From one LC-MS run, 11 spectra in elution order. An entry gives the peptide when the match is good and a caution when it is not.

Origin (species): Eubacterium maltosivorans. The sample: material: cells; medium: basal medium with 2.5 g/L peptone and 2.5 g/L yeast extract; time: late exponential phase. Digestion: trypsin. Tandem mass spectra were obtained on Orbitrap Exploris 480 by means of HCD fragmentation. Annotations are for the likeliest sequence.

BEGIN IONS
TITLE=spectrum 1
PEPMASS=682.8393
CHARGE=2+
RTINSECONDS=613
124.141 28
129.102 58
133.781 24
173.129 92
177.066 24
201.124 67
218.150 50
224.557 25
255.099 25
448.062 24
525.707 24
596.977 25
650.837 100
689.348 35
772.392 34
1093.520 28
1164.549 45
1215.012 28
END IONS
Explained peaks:
  218.150 y2
  689.348 y6
  1093.520 y9
  1164.549 y10
  201.124 b2
  129.102 y1-H2O
  173.129 a2
  650.837 prec-CH4SO++
Peptide: TVAEKM(+15.99)DIQDAK
Reliability: 0.90

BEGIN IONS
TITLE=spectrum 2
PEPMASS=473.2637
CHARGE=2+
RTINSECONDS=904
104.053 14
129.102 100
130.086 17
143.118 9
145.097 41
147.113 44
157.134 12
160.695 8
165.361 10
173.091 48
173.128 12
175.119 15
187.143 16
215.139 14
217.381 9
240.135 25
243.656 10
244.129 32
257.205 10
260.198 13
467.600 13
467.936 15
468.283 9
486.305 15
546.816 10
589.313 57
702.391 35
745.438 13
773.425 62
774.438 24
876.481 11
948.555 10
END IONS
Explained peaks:
  175.119 y1
  486.305 y4
  243.656 y4++
  589.313 y5
  702.391 y6
  773.425 y7
  173.091 b2
  244.129 b3
  145.097 a2
  187.143 internal IT-CO
  215.139 internal IT
Peptide: TAAICPITR
Reliability: 0.99

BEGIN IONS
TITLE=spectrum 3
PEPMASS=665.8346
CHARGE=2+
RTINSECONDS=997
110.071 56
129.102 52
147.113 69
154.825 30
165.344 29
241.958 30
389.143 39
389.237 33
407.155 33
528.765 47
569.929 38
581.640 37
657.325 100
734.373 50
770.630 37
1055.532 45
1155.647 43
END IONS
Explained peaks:
  147.113 y1
  389.237 y3
  1055.532 b9
  129.102 y1-H2O
  657.325 prec-NH3++
  110.071 imm. H
Peptide: QFHDTAELLEK
Reliability: 0.90

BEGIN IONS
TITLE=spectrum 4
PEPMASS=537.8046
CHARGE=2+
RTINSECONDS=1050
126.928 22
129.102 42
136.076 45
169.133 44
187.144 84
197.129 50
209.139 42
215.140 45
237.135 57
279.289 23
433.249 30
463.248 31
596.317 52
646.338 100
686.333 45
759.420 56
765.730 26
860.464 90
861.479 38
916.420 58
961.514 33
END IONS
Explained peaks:
  646.338 y6
  759.420 y7
  860.464 y8
  961.514 y9
  215.140 b2
  129.102 y1-H2O
  197.129 b2-H2O
  187.144 a2
Peptide: LTTLEEVAAK
Reliability: 0.90

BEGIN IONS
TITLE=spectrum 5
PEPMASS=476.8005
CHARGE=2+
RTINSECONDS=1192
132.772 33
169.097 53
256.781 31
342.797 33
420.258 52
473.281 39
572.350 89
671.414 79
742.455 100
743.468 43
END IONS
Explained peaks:
  473.281 y4
  572.350 y5
  671.414 y6
  742.455 y7
  420.258 y8++
  169.097 internal PA
Peptide: LPAVVAINR
Reliability: 0.99

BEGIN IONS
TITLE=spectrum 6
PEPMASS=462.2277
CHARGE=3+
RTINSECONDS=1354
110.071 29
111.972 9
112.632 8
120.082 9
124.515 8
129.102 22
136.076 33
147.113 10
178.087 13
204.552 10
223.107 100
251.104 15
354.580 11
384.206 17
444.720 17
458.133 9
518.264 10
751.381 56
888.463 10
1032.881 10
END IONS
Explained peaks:
  147.113 y1
  751.381 y6
  444.720 y7++
  518.264 y8++
  251.104 b2
  129.102 y1-H2O
  223.107 a2
  384.206 internal VFH
  110.071 imm. H
  120.082 imm. F
  136.076 imm. Y
Peptide: SYVFHPYNMVK
Reliability: 0.99

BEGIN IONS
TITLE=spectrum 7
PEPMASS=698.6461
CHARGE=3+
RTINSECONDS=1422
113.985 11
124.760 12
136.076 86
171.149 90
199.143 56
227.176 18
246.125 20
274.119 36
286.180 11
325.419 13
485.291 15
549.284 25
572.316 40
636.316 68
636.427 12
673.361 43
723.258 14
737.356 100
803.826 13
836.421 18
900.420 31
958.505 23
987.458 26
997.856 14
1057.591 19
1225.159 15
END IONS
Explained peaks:
  549.284 y4
  636.316 y5
  737.356 y6
  900.420 y7
  987.458 y8
  199.143 b2
  286.180 b3
  572.316 y5-CH4SO
  673.361 y6-CH4SO
  171.149 a2
  246.125 internal SW-CO
  274.119 internal SW
  136.076 imm. Y
Peptide: VVSWYDNENSYTSQM(+15.99)VR
Reliability: 0.90

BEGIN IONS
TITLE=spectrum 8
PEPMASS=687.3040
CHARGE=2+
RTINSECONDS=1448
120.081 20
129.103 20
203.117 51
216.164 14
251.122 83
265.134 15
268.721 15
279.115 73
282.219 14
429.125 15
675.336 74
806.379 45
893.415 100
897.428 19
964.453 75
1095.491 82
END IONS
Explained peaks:
  675.336 y7
  806.379 y8
  893.415 y9
  964.453 y10
  1095.491 y11
  279.115 b2
  251.122 a2
  120.081 imm. F
Peptide: FMMASMGSAVGER
Reliability: 0.90

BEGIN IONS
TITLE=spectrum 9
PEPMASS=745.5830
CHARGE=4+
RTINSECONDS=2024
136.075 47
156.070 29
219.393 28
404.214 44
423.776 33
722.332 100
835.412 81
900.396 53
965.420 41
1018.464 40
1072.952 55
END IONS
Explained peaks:
  900.396 y15++
  1072.952 y18++
  722.332 b6
  835.412 b7
  136.075 imm. Y
Peptide: TFREMGISEEDFNSHYESLLDNSMK
Reliability: 0.60

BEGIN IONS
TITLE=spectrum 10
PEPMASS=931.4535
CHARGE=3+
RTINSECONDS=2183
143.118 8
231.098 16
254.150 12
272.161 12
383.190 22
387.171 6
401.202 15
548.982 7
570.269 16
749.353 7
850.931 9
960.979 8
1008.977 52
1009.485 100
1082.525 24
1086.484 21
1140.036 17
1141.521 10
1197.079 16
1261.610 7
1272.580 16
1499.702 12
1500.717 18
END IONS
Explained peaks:
  570.269 y4
  1086.484 y9
  1272.580 y11
  1499.702 y14
  1008.977 y19++
  1082.525 y20++
  1140.036 y21++
  272.161 b3
  401.202 b4
  254.150 b3-H2O
  383.190 b4-H2O
  143.118 a2
  231.098 internal TE
  1009.485 y19++ isotope
  1500.717 y14 isotope
Peptide: GLTEIDFPGYSIGGLSVGESKDTMYR
Reliability: 0.90

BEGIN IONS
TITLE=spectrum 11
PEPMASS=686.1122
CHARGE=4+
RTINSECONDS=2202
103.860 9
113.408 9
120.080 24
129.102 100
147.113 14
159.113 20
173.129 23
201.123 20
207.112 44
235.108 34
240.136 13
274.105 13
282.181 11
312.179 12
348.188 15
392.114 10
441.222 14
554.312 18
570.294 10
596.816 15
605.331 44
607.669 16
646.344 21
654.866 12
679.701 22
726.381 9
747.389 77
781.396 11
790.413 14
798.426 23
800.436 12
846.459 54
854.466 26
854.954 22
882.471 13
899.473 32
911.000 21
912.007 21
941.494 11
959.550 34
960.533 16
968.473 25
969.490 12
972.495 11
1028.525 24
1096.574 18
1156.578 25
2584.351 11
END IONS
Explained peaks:
  312.179 y2
  441.222 y3
  554.312 y4
  798.426 y6
  899.473 y7
  1028.525 y8
  1156.578 y9
  201.123 b2
  800.436 b8
  972.495 b19++
  781.396 y6-NH3
  282.181 b3-H2O
  173.129 a2
  274.105 internal GDT
  120.080 imm. F
Peptide: LSVGDTVKPGQVFGTVQETLMIEHR
Reliability: 0.90
Looks chimeric with: SFIKEYAEKLVTAEEAVK (3+), giving y1 147.113, b2 235.108, b3 348.188, b5 605.331, y6 646.344, y7 747.389, y8 846.459, b8 968.473